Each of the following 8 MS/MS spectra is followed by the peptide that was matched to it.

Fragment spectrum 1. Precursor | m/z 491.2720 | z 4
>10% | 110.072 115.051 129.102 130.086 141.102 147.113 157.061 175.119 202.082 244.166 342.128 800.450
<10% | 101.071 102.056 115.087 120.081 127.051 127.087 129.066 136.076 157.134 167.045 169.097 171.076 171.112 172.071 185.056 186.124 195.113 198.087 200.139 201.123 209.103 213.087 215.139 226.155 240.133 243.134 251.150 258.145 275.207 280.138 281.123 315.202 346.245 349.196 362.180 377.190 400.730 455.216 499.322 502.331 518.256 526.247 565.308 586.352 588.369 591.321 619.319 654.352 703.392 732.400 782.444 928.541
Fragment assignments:
  102.056 E immonium
  110.072 H immonium
  129.102 y1-H2O
  130.086 y1-NH3
  147.113 y1
  185.056 b2-NH3
  202.082 b2
  240.133 internal PAA
  275.207 y2
  280.138 internal AAH
  342.128 internal PDE
  346.245 y3
  377.190 internal PAAH
  400.730 y7++
  455.216 internal PDEL
  526.247 internal PDELA
  588.369 y5
  619.319 internal PAAHLE
  703.392 y6
  782.444 y7-H2O
  800.450 y7
  928.541 y8
Peptide matches:
  SNTPAAHLEIKPDELAKK 90%
PTMs: none | Precursor mass error: +0.4 ppm | Bonds covered: 8 of 17

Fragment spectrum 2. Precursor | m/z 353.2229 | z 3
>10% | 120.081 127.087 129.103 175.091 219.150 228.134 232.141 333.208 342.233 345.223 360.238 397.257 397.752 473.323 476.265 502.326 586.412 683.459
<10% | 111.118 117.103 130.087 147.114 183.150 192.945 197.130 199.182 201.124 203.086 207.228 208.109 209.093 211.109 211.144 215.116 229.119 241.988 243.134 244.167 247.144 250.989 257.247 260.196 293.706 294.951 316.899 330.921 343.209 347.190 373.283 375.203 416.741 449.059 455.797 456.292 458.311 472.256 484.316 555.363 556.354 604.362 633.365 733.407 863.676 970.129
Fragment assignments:
  120.081 F immonium
  129.103 y1-H2O
  130.087 y1-NH3
  147.114 y1
  183.150 internal PL-CO
  211.144 internal PL
  219.150 a2
  228.134 internal VQ
  247.144 b2
  293.706 y5++
  342.233 y6++
  343.209 y3-NH3
  360.238 y3
  375.203 b3
  397.752 y7-NH3++
  455.797 y8++
  456.292 y4-NH3
  472.256 b4
  473.323 y4
  586.412 y5
  683.459 y6
Peptide matches:
  FVQPLLGRK 99%
PTMs: none | Precursor mass error: +2.3 ppm | Bonds covered: 7 of 8

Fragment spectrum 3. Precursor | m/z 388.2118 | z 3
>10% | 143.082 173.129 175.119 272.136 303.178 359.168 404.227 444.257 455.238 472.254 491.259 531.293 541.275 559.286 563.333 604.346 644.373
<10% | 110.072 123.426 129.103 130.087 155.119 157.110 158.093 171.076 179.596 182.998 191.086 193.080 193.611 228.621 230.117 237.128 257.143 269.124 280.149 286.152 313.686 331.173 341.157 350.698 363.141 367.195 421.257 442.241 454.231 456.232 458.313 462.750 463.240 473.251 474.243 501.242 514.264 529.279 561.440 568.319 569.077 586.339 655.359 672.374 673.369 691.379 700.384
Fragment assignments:
  157.110 y1-H2O
  158.093 y1-NH3
  175.119 y1
  193.611 y3-H2O++
  237.128 y4-H2O++
  272.136 b2
  280.149 b5++
  286.152 y2-NH3
  303.178 y2
  331.173 a3
  341.157 b3-H2O
  359.168 b3
  404.227 y3
  444.257 a4
  472.254 b4
  473.251 y4-H2O
  491.259 y4
  531.293 a5
  541.275 b5-H2O
  559.286 b5
  586.339 y5-H2O
  604.346 y5
  644.373 a6
  672.374 b6
  673.369 y6-H2O
  691.379 y6
Peptide matches:
  RDSLSLSTQR 99%
PTMs: none | Precursor mass error: +2.9 ppm | Bonds covered: 8 of 9

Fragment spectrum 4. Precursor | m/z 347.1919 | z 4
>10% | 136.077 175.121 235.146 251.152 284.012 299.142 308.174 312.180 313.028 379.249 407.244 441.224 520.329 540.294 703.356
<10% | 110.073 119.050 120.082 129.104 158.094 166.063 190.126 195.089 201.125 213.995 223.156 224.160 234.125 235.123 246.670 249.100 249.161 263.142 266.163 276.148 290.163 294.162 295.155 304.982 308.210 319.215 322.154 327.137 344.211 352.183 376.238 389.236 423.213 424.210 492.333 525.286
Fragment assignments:
  110.073 H immonium
  136.077 Y immonium
  158.094 y1-NH3
  175.121 y1
  195.089 internal HG
  223.156 a2
  235.123 y5+++
  235.146 internal YV-CO
  251.152 b2
  263.142 internal YV
  290.163 b3-H2O
  295.155 y2-NH3
  299.142 internal YY-CO
  308.174 b3
  312.180 y2
  327.137 internal YY
  352.183 y5++
  379.249 a4
  389.236 b4-H2O
  407.244 b4
  423.213 y3-H2O
  441.224 y3
  492.333 a5
  520.329 b5
  540.294 y4
  703.356 y5
Peptide matches:
  IHGVLYYVEHR 99%
PTMs: none | Precursor mass error: +9.6 ppm | Bonds covered: 9 of 10

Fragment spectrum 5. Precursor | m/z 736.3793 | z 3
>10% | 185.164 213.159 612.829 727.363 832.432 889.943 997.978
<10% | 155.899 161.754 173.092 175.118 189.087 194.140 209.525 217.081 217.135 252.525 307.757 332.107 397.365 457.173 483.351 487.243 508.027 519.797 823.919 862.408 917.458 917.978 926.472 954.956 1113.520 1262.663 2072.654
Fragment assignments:
  173.092 internal TA
  175.118 y1
  185.164 a2
  189.087 internal SE-CO
  213.159 b2
  217.081 internal SE
  332.107 internal SED
  519.797 y8++
  612.829 y10++
  727.363 y12++
  823.919 y14-NH3++
  832.432 y14++
  889.943 y15++
  997.978 y17++
Peptide matches:
  LVSEDPINDGEWHRVTALR 90%
PTMs: none | Precursor mass error: +1.4 ppm | Bonds covered: 7 of 18

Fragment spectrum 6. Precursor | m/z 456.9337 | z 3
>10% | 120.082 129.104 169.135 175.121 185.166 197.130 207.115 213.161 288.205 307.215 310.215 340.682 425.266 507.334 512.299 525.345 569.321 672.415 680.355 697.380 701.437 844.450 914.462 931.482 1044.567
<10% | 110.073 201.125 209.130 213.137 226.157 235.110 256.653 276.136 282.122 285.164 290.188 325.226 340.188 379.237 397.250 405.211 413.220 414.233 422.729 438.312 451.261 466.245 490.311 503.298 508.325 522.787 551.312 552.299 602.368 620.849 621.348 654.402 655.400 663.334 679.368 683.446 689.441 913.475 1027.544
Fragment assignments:
  110.073 H immonium
  120.082 F immonium
  169.135 internal PV-CO
  175.121 y1
  185.166 internal VL-CO
  197.130 internal PV
  201.125 internal LS
  207.115 internal SF-CO
  209.130 b2-NH3
  213.137 y3++
  213.161 internal VL
  226.157 b2
  235.110 internal SF
  256.653 y4++
  276.136 internal FQ
  282.122 internal GSH
  285.164 y5++
  288.205 y2
  307.215 b3-H2O
  310.215 internal PVL
  325.226 b3
  340.188 y6-H2O++
  340.682 y6-NH3++
  397.250 internal PVLS
  414.233 y11+++
  422.729 y7++
  425.266 y3
  438.312 b4
  451.261 parent-NH3+++
  466.245 y8++
  507.334 b5-H2O
  512.299 y4
  522.787 y9++
  525.345 b5
  551.312 y5-H2O
  552.299 y5-NH3
  569.321 y5
  620.849 y11++
  621.348 y11++ M+1
  654.402 b6-H2O
  672.415 b6
  679.368 y6-H2O
  680.355 y6-NH3
  697.380 y6
  844.450 y7
  913.475 y8-H2O
  914.462 y8-NH3
  931.482 y8
  1027.544 y9-NH3
  1044.567 y9
Peptide matches:
  KPVLSFQGSHLR 99%
PTMs: none | Precursor mass error: +8.7 ppm | Bonds covered: 11 of 11

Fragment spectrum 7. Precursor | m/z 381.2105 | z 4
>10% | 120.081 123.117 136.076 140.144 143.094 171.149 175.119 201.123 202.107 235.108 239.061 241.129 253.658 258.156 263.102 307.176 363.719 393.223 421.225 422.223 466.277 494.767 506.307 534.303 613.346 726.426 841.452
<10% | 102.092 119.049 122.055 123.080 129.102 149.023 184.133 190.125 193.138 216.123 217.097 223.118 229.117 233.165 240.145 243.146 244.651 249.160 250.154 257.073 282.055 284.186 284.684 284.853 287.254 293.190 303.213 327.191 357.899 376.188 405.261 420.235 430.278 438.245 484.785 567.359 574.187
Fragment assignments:
  120.081 F immonium
  136.076 Y immonium
  175.119 y1
  201.123 internal DL-CO
  202.107 b3-H2O++
  229.117 internal DL
  235.108 internal FD-CO
  240.145 b2-H2O
  241.129 b2-NH3
  258.156 b2
  263.102 internal FD
  303.213 y2
  307.176 y4++
  363.719 y5++
  376.188 internal IFD
  393.223 a3
  422.223 y9+++
  466.277 y3
  494.767 y7++
  506.307 a4
  534.303 b4
  613.346 y4
  726.426 y5
  841.452 y6
Peptide matches:
  TRYIFDLFYKR 99%
PTMs: none | Precursor mass error: -0.7 ppm | Bonds covered: 8 of 10

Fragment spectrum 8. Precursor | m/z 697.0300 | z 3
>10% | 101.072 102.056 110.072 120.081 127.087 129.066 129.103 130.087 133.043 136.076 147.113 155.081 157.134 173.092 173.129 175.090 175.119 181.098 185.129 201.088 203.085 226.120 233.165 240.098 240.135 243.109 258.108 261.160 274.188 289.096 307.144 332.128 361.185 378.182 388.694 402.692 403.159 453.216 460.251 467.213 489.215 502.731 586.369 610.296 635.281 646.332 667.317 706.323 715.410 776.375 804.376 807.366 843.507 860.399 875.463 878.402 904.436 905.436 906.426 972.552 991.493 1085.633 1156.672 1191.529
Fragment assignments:
  101.072 Q immonium
  102.056 E immonium
  110.072 H immonium
  175.119 y1
  402.692 b8++
  467.213 b9++
  502.731 b10++
  586.369 y5
  610.296 b6
  667.317 b7
  715.410 y6
  804.376 b8
  843.507 y7
  972.552 y8
  1085.633 y9
  1156.672 y10
Peptide matches:
  RGPPSDGHEALEKEVQALR 99%
PTMs: none | Precursor mass error: -1.5 ppm | Bonds covered: 10 of 18

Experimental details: The sample derives from Homo sapiens. Enzymatic digestion was performed using trypsin. The experiment used HCD for fragmentation.